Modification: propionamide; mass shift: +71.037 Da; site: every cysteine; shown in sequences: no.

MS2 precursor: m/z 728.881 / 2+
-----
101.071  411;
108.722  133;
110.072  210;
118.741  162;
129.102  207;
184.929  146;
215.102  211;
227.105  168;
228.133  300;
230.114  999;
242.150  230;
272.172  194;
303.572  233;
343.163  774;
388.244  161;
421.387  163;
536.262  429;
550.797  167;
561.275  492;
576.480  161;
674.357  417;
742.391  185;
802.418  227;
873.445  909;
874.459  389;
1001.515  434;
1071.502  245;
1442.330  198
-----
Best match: VDQLQAQLSNQGR
Confidence in the match: confident
Also possible: none close
Calculated mass: 1455.7430 Da
Intensity explained: 43%
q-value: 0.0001
Protein: Calcium-binding and coiled-coil domain-containing protein 2 (CALCOCO2, O18737)
Protein positions: 230-242
Organism: Bos taurus
Residues the ladder does not order: V1-D2, S9-R13
Ion assignments: {"imm Q": 101.071, "b_2": 215.102, "b_3": 343.163, "y_5": 561.275, "y_6": 674.357, "y_7": 802.418, "y_8": 873.445, "y_9": 1001.515}

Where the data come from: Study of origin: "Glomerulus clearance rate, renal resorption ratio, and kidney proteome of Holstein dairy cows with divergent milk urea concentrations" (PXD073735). Species of origin: Bos taurus. Conditions of this sample: strain: German Holstein; material: kidney cortex and medulla; medium: total mixed ration, 15% crude protein. Digestion enzyme: trypsin. Mass spectrometer used: Q Exactive HF.